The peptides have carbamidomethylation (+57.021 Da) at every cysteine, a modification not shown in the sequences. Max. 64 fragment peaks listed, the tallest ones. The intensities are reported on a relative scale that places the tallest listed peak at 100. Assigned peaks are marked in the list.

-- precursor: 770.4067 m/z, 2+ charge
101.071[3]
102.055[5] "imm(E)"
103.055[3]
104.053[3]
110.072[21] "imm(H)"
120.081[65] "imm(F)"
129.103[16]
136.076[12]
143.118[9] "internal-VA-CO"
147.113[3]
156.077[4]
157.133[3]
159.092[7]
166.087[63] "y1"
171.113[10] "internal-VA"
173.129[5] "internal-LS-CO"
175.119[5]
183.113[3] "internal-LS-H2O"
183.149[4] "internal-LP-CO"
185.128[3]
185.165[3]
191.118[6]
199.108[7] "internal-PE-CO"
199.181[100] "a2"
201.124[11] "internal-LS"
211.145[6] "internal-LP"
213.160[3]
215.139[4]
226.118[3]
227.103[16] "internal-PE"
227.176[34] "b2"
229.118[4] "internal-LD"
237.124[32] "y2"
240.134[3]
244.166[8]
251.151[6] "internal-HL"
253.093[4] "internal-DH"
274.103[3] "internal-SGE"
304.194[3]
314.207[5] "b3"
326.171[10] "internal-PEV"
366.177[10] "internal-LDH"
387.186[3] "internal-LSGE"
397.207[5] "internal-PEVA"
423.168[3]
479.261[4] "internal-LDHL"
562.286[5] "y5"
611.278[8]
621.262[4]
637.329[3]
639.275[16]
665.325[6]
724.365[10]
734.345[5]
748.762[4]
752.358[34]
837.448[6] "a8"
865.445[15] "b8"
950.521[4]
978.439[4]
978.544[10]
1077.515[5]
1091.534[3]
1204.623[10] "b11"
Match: ILSGELDHLPEVAF [0.99]
Chemical formula: C71H110N16O22; Precursor mass error: +0.5 ppm; Bond coverage: 7 of 13; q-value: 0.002; Neutral mass: 1538.799 Da; Specificity: one end was not made by the enzyme; Residues whose order the peaks leave open: G4-H8, P10-E11

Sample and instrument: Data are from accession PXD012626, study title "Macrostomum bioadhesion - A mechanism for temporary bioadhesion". Species: Macrostomum lignano. The study identifies the proteins behind temporary adhesion in the flatworm Macrostomum lignano. Adhesive footprints from intact and tail-amputated worms, deglycosylated tail tissue, and lectin PNA pull-downs with blocked-lectin controls were analysed by LC-MS/MS after digestion with different proteases. Sample conditions: strain: DV1. Proteins were proteolysed with trypsin. How were the spectra acquired? On Q Exactive, using HCD.